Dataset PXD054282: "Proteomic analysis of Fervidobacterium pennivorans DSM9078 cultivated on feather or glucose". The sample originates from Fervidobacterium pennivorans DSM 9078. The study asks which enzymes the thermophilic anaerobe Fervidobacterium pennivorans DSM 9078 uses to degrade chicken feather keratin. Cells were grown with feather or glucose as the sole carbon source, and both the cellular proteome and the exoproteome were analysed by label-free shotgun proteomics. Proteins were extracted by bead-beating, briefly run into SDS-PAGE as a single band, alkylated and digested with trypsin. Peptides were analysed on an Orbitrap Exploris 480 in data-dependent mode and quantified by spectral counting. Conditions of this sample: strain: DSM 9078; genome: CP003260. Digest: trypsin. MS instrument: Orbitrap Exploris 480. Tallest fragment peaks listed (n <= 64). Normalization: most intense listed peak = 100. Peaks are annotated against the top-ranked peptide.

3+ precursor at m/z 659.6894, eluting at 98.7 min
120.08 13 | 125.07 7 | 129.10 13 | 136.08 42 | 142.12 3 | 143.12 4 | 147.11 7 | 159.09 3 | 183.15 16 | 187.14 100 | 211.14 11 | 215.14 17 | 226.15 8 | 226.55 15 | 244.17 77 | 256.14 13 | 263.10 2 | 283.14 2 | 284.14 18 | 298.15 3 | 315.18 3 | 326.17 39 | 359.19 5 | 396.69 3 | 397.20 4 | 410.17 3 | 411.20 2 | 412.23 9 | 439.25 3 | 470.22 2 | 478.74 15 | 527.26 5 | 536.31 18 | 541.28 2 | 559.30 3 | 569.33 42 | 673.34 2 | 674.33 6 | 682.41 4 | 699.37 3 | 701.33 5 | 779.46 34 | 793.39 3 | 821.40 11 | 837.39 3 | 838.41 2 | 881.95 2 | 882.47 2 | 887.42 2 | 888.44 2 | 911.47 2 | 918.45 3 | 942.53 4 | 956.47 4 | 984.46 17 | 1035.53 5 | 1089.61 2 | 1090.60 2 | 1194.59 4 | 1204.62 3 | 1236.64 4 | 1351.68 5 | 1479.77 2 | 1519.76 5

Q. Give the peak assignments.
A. 120.08 -> imm(F), 129.10 -> y1-18, 136.08 -> imm(Y), 147.11 -> y1, 159.09 -> imm(W), 183.15 -> internal LP-28, 187.14 -> a2, 211.14 -> internal LP, 215.14 -> b2, 226.15 -> y2-18, 244.17 -> y2, 256.14 -> internal PW-28, 263.10 -> internal FD, 284.14 -> internal PW, 315.18 -> internal WK, 326.17 -> internal PLD, 359.19 -> y3, 410.17 -> internal FDF, 412.23 -> internal PWK, 439.25 -> internal LPLD, 536.31 -> internal PLPLD, 559.30 -> internal PWKF, 569.33 -> y5, 674.33 -> internal PWKFD, 682.41 -> y6, 779.46 -> y7, 821.40 -> internal PWKFDF, 881.95 -> y14^2, 942.53 -> y8, 1035.53 -> b8, 1204.62 -> y10, 1351.68 -> y11

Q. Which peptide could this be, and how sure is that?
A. TLPWKFDFYPLPLDPK (prob. 99%)

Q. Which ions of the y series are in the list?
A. y1, y2, y3, y5, y6, y7, y8, y10, y11 and y14.

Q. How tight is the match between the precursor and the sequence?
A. Calculated m/z 659.6889 implies an error of +0.8 ppm.

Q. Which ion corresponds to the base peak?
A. The signal at m/z 187.14 corresponds to a2, namely the first 2 residues (TL), charge 1+, minus CO.